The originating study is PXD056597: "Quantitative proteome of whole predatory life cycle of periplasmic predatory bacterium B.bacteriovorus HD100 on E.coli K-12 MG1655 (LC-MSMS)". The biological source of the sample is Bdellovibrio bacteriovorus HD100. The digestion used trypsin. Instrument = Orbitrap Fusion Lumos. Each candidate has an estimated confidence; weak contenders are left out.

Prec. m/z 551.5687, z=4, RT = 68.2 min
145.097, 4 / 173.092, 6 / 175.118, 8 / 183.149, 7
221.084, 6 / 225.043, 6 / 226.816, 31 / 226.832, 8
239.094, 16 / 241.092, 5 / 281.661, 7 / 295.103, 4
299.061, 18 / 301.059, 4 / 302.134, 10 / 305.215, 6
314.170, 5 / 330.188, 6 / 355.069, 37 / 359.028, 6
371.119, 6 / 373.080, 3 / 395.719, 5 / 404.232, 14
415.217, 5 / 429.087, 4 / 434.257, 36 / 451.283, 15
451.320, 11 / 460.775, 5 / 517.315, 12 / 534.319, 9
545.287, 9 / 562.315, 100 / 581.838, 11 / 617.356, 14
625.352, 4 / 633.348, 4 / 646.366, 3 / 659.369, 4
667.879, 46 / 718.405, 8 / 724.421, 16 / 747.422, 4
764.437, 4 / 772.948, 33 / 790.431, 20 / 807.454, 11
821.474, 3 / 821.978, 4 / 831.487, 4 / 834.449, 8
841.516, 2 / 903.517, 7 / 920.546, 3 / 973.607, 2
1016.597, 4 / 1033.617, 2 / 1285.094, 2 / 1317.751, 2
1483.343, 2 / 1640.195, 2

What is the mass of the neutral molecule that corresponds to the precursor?
2202.246 Da; that is (m/z − 1.00728) times 4.

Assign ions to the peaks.
mz,ion
145.097,int TA-CO
173.092,int TA
175.118,y1
302.134,int TAE
305.215,tag ion
314.170,int AEL
395.719,y6-NH3(2+)
404.232,y6(2+)
415.217,int ITAE
434.257,b1
460.775,y7(2+)
517.315,y8(2+)
534.319,a2
545.287,b2-NH3
562.315,b2
581.838,y9(2+)
617.356,y10(2+)
625.352,int PITAEL
633.348,int PEIHR
659.369,b3
667.879,y11(2+)
724.421,y12(2+)
764.437,y13-NH3(2+)
772.948,y13(2+)
790.431,y6-NH3
807.454,y6
821.474,y14(2+)
821.978,y14(2+)+i
903.517,y7-NH3
920.546,y7
1016.597,y8-NH3
1033.617,y8

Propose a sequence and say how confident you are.
[+304.2071]-EQPPITAELLPEIHRR
Probability correct: 99%

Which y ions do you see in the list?
y1, y6, y7, y8, y9, y10, y11, y12, y13 and y14.

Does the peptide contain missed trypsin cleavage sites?
1, namely after R15.